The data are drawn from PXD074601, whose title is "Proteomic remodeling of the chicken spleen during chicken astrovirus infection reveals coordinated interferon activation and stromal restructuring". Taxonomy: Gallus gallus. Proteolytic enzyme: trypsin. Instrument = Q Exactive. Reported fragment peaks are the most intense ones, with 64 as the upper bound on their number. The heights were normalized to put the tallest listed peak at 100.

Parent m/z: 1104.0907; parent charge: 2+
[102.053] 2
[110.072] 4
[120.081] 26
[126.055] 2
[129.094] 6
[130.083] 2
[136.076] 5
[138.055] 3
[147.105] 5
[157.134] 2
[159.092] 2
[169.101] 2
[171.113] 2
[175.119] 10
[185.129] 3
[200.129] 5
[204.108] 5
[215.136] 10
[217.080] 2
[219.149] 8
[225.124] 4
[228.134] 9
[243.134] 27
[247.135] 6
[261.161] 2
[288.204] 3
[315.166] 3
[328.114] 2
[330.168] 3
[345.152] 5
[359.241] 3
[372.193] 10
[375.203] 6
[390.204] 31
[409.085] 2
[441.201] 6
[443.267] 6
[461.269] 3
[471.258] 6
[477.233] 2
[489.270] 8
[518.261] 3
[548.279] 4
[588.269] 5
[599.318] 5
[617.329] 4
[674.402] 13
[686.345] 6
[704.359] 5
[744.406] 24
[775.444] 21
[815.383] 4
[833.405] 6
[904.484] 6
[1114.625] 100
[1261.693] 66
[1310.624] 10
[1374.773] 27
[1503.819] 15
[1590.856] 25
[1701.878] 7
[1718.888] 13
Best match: ELFVQSEIFPLETPAFAIR (99%)
Mods: none; Calculated monoisotopic mass: 2206.1674 Da; Precursor mass error: -0.3 ppm; Intensity explained: 80%; Bonds covered: 15 of 18; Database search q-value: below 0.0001
Explained peaks: a1 = 102.053; imm. F = 120.081; int(AI-CO) = 157.134; y1 = 175.119; int(AI) = 185.129; a2 = 215.136; int(SE) = 217.080; b2-H2O = 225.124; int(VQ) = 228.134; b2 = 243.134; int(LF) = 261.161; y2 = 288.204; int(VQS) = 315.166; int(SEI) = 330.168; y3 = 359.241; b3-H2O = 372.193; int(FVQ) = 375.203; b3 = 390.204; b4-H2O = 471.258; int(SEIF) = 477.233; b4 = 489.270; b5-H2O = 599.318; b5 = 617.329; y6 = 674.402; b6-H2O = 686.345; b6 = 704.359; y7 = 775.444; b7-H2O = 815.383; b7 = 833.405; y8 = 904.484; y10 = 1114.625; y11 = 1261.693; y12 = 1374.773; y13 = 1503.819; y14 = 1590.856; b15 = 1701.878; y15 = 1718.888